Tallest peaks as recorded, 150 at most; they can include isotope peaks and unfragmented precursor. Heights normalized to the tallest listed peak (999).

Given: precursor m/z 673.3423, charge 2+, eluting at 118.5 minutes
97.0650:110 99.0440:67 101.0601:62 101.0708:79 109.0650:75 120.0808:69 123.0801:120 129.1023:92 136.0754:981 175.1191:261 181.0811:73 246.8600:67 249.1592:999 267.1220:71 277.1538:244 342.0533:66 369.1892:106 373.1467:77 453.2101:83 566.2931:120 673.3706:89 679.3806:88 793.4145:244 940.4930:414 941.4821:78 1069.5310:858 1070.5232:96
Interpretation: YIEFNLLYDR
Est. probability: 99%
Also possible: none
Mods: none | Monoisotopic mass: 1344.6714 Da | Precursor mass error: -1.0 ppm | Bonds covered: 7 of 9 | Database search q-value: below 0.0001 | From protein: Coproporphyrinogen III oxidase isoform CPX2 (CPX2, Q4U0V8)
What each peak is:
- a2, 249.16
- imm(Y), 136.08
- y8, 1069.53
- y7, 940.49
- y1, 175.12
- b2, 277.15
- y6, 793.41
- y4, 566.29
- y5, 679.38
- y3, 453.21
- imm(F), 120.08

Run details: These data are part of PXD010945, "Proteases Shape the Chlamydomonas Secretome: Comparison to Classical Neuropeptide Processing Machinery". The sample comes from Chlamydomonas reinhardtii. Sample conditions: material: soluble secretome of mating gametes; extract: SDS-PAGE gel slice, tryptic digest. Digestion protease: trypsin. Spectra were acquired on Orbitrap Fusion.